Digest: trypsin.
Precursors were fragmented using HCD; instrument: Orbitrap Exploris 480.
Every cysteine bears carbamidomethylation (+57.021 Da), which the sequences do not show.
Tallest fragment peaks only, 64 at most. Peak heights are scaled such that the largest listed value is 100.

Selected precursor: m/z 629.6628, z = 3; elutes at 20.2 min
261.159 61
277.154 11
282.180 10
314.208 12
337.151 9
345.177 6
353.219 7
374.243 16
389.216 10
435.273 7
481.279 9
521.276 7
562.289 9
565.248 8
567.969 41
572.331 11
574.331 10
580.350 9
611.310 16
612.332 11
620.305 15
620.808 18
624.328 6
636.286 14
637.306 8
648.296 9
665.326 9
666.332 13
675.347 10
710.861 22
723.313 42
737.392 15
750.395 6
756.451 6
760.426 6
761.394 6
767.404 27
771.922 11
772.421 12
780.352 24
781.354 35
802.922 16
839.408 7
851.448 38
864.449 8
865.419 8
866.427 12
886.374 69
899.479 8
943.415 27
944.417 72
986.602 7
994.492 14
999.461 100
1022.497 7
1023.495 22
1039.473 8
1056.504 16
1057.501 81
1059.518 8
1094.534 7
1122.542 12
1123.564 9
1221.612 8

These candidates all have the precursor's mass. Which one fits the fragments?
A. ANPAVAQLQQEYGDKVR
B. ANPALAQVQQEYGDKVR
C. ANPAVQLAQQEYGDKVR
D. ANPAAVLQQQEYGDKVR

B = ANPALAQVQQEYGDKVR.

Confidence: confident
Matched peaks:
* 282.180 = int(PAL)
* 337.151 = b4-NH3
* 353.219 = int(PALA)
* 481.279 = int(PALAQ)
* 521.276 = b6-NH3
* 567.969 = y15+++
* 574.331 = y5
* 611.310 = y10++
* 666.332 = y11-H2O++
* 675.347 = y11++
* 710.861 = y12++
* 737.392 = y6
* 767.404 = y13++
* 802.922 = y14++
* 851.448 = y15++
* 866.427 = y7
* 994.492 = y8
* 1122.542 = y9
* 1221.612 = y10
Likely interfering peptide: TVIYDFEGNAK, charge 2, m/z 628.81; its peaks: b3 314.208, y4 389.216, y6 665.326, y7 780.352, y8 943.415, b9 1039.473, y9 1056.504